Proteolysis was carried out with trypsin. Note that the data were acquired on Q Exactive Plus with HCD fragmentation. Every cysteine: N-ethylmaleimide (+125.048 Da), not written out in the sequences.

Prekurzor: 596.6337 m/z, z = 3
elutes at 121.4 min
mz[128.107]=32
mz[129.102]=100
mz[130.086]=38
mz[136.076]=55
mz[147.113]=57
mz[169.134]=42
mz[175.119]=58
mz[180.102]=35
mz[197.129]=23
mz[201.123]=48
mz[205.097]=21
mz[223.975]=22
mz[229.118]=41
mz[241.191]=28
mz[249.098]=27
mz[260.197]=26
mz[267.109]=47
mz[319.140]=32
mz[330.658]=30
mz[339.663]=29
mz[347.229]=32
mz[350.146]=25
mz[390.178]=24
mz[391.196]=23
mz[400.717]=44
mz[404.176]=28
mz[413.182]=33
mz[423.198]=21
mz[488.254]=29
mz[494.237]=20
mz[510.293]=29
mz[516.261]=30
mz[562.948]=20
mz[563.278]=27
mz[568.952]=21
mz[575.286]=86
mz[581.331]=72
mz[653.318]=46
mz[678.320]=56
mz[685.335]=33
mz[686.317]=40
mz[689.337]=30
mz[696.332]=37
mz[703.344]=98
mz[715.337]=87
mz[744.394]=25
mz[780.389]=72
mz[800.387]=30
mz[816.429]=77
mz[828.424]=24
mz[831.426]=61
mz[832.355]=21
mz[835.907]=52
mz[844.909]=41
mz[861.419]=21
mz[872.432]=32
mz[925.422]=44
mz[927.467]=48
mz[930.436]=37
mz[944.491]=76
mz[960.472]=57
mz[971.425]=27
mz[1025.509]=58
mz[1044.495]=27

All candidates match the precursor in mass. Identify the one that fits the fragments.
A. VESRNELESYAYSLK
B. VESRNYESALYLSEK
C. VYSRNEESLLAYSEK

Answer: A, VESRNELESYAYSLK. Ion matches (b and y): 14 for A, 5 for B and 2 for C.

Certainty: firm
Peak identities:
129.102	y1-H2O
130.086	y1-NH3
136.076	Imm-Y
147.113	y1
201.123	a2
229.118	b2
260.197	y2
347.229	y3
510.293	y4
581.331	y5
715.337	b6
744.394	y6
780.389	y13²⁺
828.424	b7
831.426	y7
835.907	y14-H2O²⁺
844.909	y14²⁺
960.472	y8
1044.495	b9
Probably mixed in: EHTINTM[+15.9949]QLQSCLK (3+), giving b2 267.109, y3 488.254, y4 575.286, b6 696.332, y5 703.344, y6 816.429, y7 944.491, b8 971.425